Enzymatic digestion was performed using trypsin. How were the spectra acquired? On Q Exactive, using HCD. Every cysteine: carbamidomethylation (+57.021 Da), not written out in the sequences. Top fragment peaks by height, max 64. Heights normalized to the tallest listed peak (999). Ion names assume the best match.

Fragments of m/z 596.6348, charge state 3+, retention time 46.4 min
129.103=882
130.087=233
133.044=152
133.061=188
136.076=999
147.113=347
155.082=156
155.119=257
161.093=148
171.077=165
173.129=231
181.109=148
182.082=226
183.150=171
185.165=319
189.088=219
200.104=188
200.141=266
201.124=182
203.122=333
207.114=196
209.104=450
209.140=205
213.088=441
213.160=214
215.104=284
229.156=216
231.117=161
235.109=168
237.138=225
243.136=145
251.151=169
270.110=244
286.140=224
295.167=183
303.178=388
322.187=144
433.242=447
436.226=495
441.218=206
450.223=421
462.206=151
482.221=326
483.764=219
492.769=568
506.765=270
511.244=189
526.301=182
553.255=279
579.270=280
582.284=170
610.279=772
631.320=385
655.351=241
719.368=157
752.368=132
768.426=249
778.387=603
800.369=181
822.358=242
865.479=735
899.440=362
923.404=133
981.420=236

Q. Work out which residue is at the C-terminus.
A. Lysine, K.

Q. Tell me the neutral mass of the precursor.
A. Using (m/z − 1.00728) × 3, the mass is 1786.883 Da.

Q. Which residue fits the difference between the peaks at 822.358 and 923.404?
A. Here the gap is 101.046, a match for threonine (T) with its residue mass of 101.048.

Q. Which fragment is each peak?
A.
147.113	y1
526.301	y4
655.351	y5
768.426	y6
865.479	y7
433.242	y7^2+
483.764	y8^2+
209.104	b2
322.187	b3
482.221	b4
553.255	b5
610.279	b6
822.358	b8
923.404	b9
462.206	b9^2+
129.103	y1-18
130.087	y1-17
181.109	a2
582.284	a6
270.110	int(GPD)
133.044	Imm-C(cam)

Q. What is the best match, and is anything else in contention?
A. HALCAGPDTPIEHLEK
Estimated probability: 99%
Not ruled out: none